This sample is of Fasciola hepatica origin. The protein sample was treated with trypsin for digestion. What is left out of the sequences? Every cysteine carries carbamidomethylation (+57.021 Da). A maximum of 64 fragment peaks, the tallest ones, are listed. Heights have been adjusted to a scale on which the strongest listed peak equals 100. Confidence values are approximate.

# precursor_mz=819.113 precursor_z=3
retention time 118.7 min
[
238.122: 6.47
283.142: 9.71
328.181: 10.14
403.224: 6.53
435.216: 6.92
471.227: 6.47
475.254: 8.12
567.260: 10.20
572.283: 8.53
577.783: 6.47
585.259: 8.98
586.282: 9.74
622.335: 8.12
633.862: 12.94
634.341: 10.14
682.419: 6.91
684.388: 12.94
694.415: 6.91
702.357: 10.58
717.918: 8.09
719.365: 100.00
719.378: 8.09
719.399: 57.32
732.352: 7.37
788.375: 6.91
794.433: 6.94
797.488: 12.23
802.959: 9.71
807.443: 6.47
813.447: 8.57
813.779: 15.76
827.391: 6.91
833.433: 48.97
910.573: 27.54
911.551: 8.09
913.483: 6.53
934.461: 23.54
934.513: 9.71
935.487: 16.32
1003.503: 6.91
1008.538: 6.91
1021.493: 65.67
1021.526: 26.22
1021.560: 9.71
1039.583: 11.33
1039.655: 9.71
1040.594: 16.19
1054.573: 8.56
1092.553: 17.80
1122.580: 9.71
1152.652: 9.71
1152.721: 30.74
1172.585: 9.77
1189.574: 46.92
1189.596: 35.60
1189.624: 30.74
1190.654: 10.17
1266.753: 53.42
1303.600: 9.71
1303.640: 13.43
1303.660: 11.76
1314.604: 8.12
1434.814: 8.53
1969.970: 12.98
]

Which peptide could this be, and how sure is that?
LVDLDKLIEINPASTNPFATGAR
Estimated probability: 99%

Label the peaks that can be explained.
y10 = 1021.493, b11 = 1266.753, y8 = 833.433, y12 = 1189.596, b8 = 910.573, y9 = 934.461, y11 = 1092.553, precursor-NH3+++ 13C = 813.779, y13 = 1303.640, b11++ = 633.862, b6 = 684.388, b7 = 797.488, b9 = 1039.583, y7-NH3 = 702.357, b3 = 328.181, y12-NH3 = 1172.585, int. NPA = 283.142, b15-H2O++ = 802.959, precursor-NH3+++ = 813.447, b13 = 1434.814, y5 = 475.254, y6 = 622.335, b13++ = 717.918, y7 = 719.378, y10-H2O = 1003.503

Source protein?
Epsin-2 (EPS-15-interacting protein 2) (Intersectin-EH-binding protein 2) (D915_004284, A0A4E0RDQ3), residues 297 to 319.

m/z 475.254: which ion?
The peak at m/z 475.254 belongs to y5, i.e. the last 5 residues (ATGAR), charge 1+.

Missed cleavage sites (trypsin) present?
The peptide has 1, after K6.

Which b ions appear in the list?
b3, b6, b7, b8, b9, b11 and b13.